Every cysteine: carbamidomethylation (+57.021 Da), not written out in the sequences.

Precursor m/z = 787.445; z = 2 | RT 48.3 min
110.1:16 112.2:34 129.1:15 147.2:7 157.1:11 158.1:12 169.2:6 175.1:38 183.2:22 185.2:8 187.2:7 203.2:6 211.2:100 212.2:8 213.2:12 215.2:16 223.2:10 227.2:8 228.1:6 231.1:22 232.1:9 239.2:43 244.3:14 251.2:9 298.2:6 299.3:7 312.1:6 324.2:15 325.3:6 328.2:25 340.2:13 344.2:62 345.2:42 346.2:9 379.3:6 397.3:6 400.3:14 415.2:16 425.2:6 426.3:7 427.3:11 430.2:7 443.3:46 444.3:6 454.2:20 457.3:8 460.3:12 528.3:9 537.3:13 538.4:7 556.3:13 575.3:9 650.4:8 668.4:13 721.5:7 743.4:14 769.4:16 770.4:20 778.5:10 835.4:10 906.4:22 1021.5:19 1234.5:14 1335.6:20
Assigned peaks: 110.1 imm. H; 129.1 y1-H2O+; 147.2 y1+; 211.2 a2+; 227.2 y2-NH3+; 239.2 b2+; 244.3 y2+; 312.1 a3+; 340.2 b3+; 379.3 b4-H2O+; 397.3 b4+; 400.3 y3+; 426.3 a5+; 454.2 b5+; 537.3 y4+; 650.4 y5+; 668.4 b7+ or y13++; 778.5 parent-H2O++; 835.4 y7+ or b9-H2O+; 906.4 y8+ or b10-H2O+; 1021.5 y9+; 1234.5 y12+; 1335.6 y13+
Ranking:
#1 [+26.0157]-VLTGGVDANALHRPK [highly likely, 85%]
Calculated mass: 1572.8736 Da
Residues the ladder does not order: V1-L2, D7-A10

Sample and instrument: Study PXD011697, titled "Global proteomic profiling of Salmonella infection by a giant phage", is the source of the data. Taxon: Salmonella phage SPN3US. Sample details: material: cells; medium: M9CA medium with glucose. The enzyme used for digestion was trypsin. The instrument was Orbitrap Fusion Lumos. The fragment scans are low resolution (about ±0.5 m/z).